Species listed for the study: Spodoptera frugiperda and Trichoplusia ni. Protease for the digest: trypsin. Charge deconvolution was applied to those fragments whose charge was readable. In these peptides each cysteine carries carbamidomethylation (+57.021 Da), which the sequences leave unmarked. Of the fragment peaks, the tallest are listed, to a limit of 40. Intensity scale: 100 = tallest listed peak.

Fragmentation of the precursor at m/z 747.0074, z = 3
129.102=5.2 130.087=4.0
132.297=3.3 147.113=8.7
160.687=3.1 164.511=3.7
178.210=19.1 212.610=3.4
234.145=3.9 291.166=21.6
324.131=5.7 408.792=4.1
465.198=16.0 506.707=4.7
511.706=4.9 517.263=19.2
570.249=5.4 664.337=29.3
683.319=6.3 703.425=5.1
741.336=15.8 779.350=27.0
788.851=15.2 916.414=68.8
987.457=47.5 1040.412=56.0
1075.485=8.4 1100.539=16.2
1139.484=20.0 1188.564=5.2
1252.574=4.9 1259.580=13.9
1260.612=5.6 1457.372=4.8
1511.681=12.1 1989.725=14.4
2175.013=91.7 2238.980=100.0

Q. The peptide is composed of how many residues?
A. A total of 20 residues.

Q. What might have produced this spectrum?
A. YM(ox)DRGEGSQVIAHDFPEGSK (near certain, 99%)

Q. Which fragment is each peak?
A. y1-H2O = 129.102 | y1-NH3 = 130.087 | y1 = 147.113 | y2 = 234.145 | y3 = 291.166 | internal-AHD = 324.131 | b9-H2O²⁺ = 511.706 | y5 = 517.263 | b10²⁺ = 570.249 | y6 = 664.337 | prec-NH3³⁺ = 741.336 | y7 = 779.350 | y8 = 916.414 | y9 = 987.457 | b9 = 1040.412 | b10-CH4SO = 1075.485 | y10 = 1100.539 | b10 = 1139.484 | b11-CH4SO = 1188.564 | b11 = 1252.574 | b14-CH4SO = 1511.681

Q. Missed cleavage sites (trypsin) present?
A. The number of missed sites is 1: after R4.

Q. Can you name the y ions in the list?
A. y1, y2, y3, y5, y6, y7, y8, y9 and y10.

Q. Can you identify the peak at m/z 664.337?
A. The ion y6 gives the peak at m/z 664.337; it corresponds to the last 6 residues (FPEGSK), charge 1+.